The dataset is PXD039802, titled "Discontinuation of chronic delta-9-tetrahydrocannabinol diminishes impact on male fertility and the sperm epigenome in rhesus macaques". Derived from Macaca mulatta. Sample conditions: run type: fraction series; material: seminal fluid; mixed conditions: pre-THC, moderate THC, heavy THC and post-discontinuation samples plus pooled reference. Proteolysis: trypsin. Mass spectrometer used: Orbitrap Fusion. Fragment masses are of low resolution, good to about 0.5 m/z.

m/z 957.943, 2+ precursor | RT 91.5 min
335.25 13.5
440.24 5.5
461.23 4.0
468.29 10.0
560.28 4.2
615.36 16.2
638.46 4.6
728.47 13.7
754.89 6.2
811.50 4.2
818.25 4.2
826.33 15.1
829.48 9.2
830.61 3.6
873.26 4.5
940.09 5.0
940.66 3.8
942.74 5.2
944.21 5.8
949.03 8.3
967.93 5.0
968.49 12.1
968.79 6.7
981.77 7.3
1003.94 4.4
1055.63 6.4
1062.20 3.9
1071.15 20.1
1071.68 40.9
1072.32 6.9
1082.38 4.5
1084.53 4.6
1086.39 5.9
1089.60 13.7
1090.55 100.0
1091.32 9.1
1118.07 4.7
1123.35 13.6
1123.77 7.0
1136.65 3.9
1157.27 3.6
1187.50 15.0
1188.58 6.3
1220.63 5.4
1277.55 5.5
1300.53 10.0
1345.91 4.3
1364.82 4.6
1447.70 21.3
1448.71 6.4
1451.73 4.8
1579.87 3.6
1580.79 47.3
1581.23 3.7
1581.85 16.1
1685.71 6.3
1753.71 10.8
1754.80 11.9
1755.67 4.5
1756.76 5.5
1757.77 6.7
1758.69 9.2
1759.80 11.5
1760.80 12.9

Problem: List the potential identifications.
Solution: (tmtpro)-YFLTMEMGSTDC(cam)R
Estimated confidence: high, 99%

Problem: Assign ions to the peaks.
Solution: {"335.25": "y2", "440.24": "a1", "468.29": "b1", "615.36": "b2", "638.46": "y5", "728.47": "b3", "811.50": "b4-H2O", "826.33": "y7", "829.48": "b4", "830.61": "b4 isotope", "949.03": "parent-H2O++", "1071.68": "b6-H2O", "1086.39": "y9", "1089.60": "b6", "1187.50": "y10", "1188.58": "y10 isotope", "1220.63": "b7", "1277.55": "b8", "1300.53": "y11", "1364.82": "b9", "1447.70": "y12 or b10-H2O", "1580.79": "b11"}

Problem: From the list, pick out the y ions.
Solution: y2, y5, y7, y9, y10 and y11.

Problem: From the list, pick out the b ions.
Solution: b1, b2, b3, b4, b6, b7, b8, b9 and b11.